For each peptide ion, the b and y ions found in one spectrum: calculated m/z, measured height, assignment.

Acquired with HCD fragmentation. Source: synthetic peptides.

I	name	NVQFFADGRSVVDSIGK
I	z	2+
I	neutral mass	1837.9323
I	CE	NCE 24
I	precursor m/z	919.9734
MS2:
147.1128 <19> y1+
204.1343 <70> y2+
317.2183 <15> y3+
342.1772 <22> b3+
404.2504 <75> y4+
489.2456 <18> b4+
519.2773 <36> y5+
618.3457 <14> y6+
636.3140 <13> b5+
675.8542 <16> y13++
718.3519 <18> b13++
804.4462 <16> y8+
813.4177 <100> y15++
818.4099 <22> b15++
822.3781 <18> b7+
1017.5687 <52> y10+
1132.5957 <15> y11+
1203.6328 <26> y12+
1221.6011 <25> b11+
1320.6696 <31> b12+
1350.7012 <25> y13+
1435.6964 <83> b13+
1497.7697 <23> y14+
1635.8125 <51> b15+
1692.8340 <17> b16+

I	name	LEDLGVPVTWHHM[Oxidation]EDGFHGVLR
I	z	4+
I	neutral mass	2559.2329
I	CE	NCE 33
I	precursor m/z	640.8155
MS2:
175.1190 <18> y1+
243.1339 <45> b2+
288.2030 <4> y2+
291.1795 <10> y5++
358.1609 <61> b3+
393.2245 <13> y7++
444.2929 <14> y4+
450.7379 <3> y8++
471.2449 <3> b4+
528.2664 <6> b5+
579.9353 <7> y14+++
581.3518 <9> y5+
588.7770 <4> y10++
612.9581 <5> y15+++
645.3091 <100> y16+++
657.3064 <17> y11++
678.3318 <3> y17+++
725.8359 <15> y12++
785.4417 <16> y7+
818.8755 <9> y13++
869.3994 <28> y14++
918.9335 <7> y15++
967.4600 <67> y16++
1029.5112 <5> y9+
1045.5049 <9> y18++
1313.6056 <5> y11+

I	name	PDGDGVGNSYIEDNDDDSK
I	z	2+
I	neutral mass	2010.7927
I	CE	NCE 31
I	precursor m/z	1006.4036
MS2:
147.1128 <13> y1+
213.0870 <29> b2+
234.1448 <64> y2+
270.1085 <27> b3+
349.1718 <25> y3+
385.1354 <89> b4+
442.1569 <39> b5+
464.1987 <31> y4+
541.2253 <47> b6+
579.2256 <21> y5+
598.2467 <14> b7+
693.2686 <54> y6+
712.2897 <18> b8+
736.2946 <2> y13++
799.3217 <12> b9+
808.2955 <59> y7+
900.3638 <6> y17++
937.3381 <100> y8+
962.3850 <11> b10+
1050.4222 <61> y9+
1075.4691 <17> b11+
1204.5117 <6> b12+
1213.4855 <46> y10+
1300.5176 <47> y11+
1319.5386 <12> b13+
1414.5604 <21> y12+
1471.5819 <96> y13+
1548.6085 <5> b15+
1570.6504 <9> y14+
1627.6719 <19> y15+
1742.6987 <4> y16+
1778.6624 <6> b17+
1799.7202 <4> y17+

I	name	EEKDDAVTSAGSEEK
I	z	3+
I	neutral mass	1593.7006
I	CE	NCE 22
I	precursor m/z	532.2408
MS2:
147.1128 <4> y1+
259.0925 <2> b2+
276.1554 <5> y2+
310.6479 <6> y6++
344.6429 <4> b6++
354.1639 <22> y7++
394.1771 <20> b7++
404.6878 <79> y8++
444.7009 <24> b8++
454.2220 <4> y9++
488.2169 <6> b9++
492.2300 <10> y4+
549.2515 <100> y5+
620.2886 <52> y6+
688.2784 <42> b6+
707.3206 <76> y7+
787.3469 <38> b7+
808.3683 <71> y8+
888.3945 <10> b8+

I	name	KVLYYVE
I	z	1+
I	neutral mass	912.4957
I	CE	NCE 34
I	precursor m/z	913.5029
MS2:
148.0604 <15> y1+
228.1707 <24> b2+
341.2547 <88> b3+
410.1922 <22> y3+
504.3181 <100> b4+
573.2555 <11> y4+
667.3813 <86> b5+
686.3396 <4> y5+
766.4498 <50> b6+

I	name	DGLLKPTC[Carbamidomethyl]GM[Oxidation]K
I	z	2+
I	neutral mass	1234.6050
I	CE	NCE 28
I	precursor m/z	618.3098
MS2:
147.1128 <7> y1+
173.0557 <2> b2+
286.1397 <84> b3+
294.1482 <2> y2+
351.1697 <2> y3+
355.1540 <2> y6++
399.2238 <21> b4+
419.2015 <6> y7++
475.7435 <9> y8++
527.3188 <2> b5+
532.2856 <3> y9++
560.7963 <47> y10++
709.3008 <100> y6+
837.3958 <30> y7+
942.4713 <6> b9+
950.4798 <15> y8+
1089.5067 <3> b10+

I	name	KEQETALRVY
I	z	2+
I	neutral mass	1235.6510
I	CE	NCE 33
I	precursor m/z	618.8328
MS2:
182.0812 <7> y1+
258.1448 <13> b2+
281.1496 <5> y2+
361.7134 <1> y6++
386.2034 <9> b3+
437.2507 <18> y3+
478.7616 <25> b8++
490.2640 <3> y8++
515.2460 <5> b4+
528.2958 <9> b9++
550.3348 <19> y4+
616.2937 <3> b5+
621.3719 <31> y5+
687.3308 <5> b6+
722.4196 <66> y6+
800.4149 <4> b7+
851.4622 <56> y7+
956.5160 <2> b8+
979.5208 <100> y8+
1108.5634 <89> y9+

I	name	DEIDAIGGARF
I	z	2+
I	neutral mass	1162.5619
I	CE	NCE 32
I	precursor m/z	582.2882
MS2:
166.0863 <3> y1+
245.0768 <75> b2+
310.6794 <1> y6++
322.1874 <3> y2+
358.1609 <8> b3+
393.2245 <2> y3+
450.2459 <13> y4+
473.1878 <12> b4+
507.2674 <100> y5+
544.2249 <13> b5+
620.3515 <48> y6+
657.3090 <1> b6+
691.3886 <46> y7+
806.4155 <88> y8+
919.4996 <27> y9+
998.4902 <1> b10+

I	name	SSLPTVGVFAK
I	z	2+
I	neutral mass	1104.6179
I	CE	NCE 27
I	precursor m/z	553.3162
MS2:
147.1128 <1> y1+
175.0713 <6> b2+
218.1499 <1> y2+
261.1577 <1> y5++
288.1554 <4> b3+
361.2158 <1> y7++
365.2183 <3> y3+
385.2082 <1> b4+
409.7422 <83> y8++
464.2867 <1> y4+
466.2842 <16> y9++
486.2558 <1> b5+
521.3082 <9> y5+
585.3243 <1> b6+
620.3766 <7> y6+
721.4243 <10> y7+
818.4771 <100> y8+
931.5612 <5> y9+
1018.5931 <1> y10+

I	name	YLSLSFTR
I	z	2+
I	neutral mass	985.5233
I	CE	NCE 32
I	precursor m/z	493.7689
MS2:
175.1190 <5> y1+
276.1666 <2> y2+
277.1547 <13> b2+
312.1792 <1> y5++
364.1867 <4> b3+
412.2372 <1> y7++
423.2350 <4> y3+
510.2671 <18> y4+
623.3511 <11> y5+
710.3832 <100> y6+
823.4672 <11> y7+

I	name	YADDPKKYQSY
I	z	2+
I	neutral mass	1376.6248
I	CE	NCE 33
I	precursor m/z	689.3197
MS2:
182.0812 <32> y1+
235.1077 <77> b2+
269.1132 <42> y2+
350.1347 <33> b3+
397.1718 <5> y3+
408.7162 <1> y6++
457.2425 <68> y7++
465.1616 <48> b4+
491.2375 <4> b8++
514.7560 <10> y8++
555.2667 <8> b9++
560.2351 <3> y4+
562.2144 <2> b5+
572.2695 <25> y9++
598.7828 <15> b10++
607.7880 <74> y10++
688.3301 <27> y5+
690.3093 <5> b6+
816.4250 <12> y6+
818.4043 <14> b7+
913.4778 <100> y7+
981.4677 <12> b8+
1028.5048 <7> y8+
1109.5262 <12> b9+
1143.5317 <14> y9+
1196.5582 <2> b10+
1214.5688 <4> y10+

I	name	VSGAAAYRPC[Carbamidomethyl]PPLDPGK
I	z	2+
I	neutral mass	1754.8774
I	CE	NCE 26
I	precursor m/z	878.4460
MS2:
147.1128 <3> y1+
204.1343 <3> y2+
301.1870 <100> y3+
416.2140 <5> y4+
457.2405 <1> b6+
723.4036 <6> y7+
728.3561 <1> b14++
776.4050 <4> b8+
785.3958 <1> y15++
980.4870 <3> y9+
1033.4884 <6> b10+
1130.5411 <1> b11+
1299.6514 <1> y11+
1340.6780 <4> b13+
1455.7050 <42> b14+

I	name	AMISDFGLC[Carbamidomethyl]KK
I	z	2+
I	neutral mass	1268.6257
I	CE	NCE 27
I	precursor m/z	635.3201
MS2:
147.1128 <26> y1+
203.0849 <57> b2+
275.2078 <4> y2+
316.1689 <14> b3+
435.2384 <4> y3+
477.7393 <16> y8++
534.2813 <73> y9++
599.8016 <23> y10++
605.3439 <18> y5+
722.3178 <4> b7+
752.4124 <30> y6+
867.4393 <24> y7+
954.4713 <100> y8+
995.4325 <7> b9+
1067.5554 <48> y9+